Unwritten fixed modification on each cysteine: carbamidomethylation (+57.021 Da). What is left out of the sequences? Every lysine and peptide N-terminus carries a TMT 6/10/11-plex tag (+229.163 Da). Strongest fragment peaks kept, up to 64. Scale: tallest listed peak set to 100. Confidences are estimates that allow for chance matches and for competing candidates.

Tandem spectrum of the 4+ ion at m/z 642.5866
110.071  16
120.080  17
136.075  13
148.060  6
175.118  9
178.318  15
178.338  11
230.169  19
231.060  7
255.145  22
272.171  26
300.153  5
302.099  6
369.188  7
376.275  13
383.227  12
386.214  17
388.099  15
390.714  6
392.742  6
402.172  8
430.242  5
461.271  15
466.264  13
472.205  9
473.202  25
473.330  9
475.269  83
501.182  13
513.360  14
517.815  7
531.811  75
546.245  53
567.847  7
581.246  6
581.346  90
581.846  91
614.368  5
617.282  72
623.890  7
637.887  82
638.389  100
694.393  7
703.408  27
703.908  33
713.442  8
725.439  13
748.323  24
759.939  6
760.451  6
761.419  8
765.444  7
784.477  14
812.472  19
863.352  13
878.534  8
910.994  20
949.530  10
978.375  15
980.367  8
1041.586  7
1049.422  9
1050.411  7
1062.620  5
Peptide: LGIPDSHIVLMLADDMACNPR
Assignment confidence: 90%
Precursor error: +10.3 ppm
Intensity explained: 76%
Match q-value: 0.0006
Source protein: GPI-anchor transamidase (PIGK, Q92643)
Protein positions: 75-95
Taxon: Homo sapiens
Ion assignments: {"110.071": "Imm-H", "175.118": "y1", "230.169": "whole tag", "231.060": "internal-DD", "255.145": "y2-17", "272.171": "y2", "300.153": "internal-LAD", "302.099": "internal-ADD", "369.188": "y3-17", "386.214": "y3", "466.264": "b7-18^2+", "475.269": "b7^2+", "513.360": "b3", "531.811": "b8^2+", "546.245": "y4", "581.346": "b9^2+", "581.846": "b9^2+ 13C", "617.282": "y5", "637.887": "b10^2+", "638.389": "b10^2+ 13C", "703.408": "b11^2+", "703.908": "b11^2+ 13C", "725.439": "b5", "748.323": "y6", "784.477": "a6", "812.472": "b6", "863.352": "y7", "949.530": "b7", "978.375": "y8", "1049.422": "y9", "1062.620": "b8"}

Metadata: Sample species: Homo sapiens. Recorded for this sample: material: cultured cells. Enzymatic digestion was performed using trypsin. Setup: Orbitrap Fusion Lumos, HCD.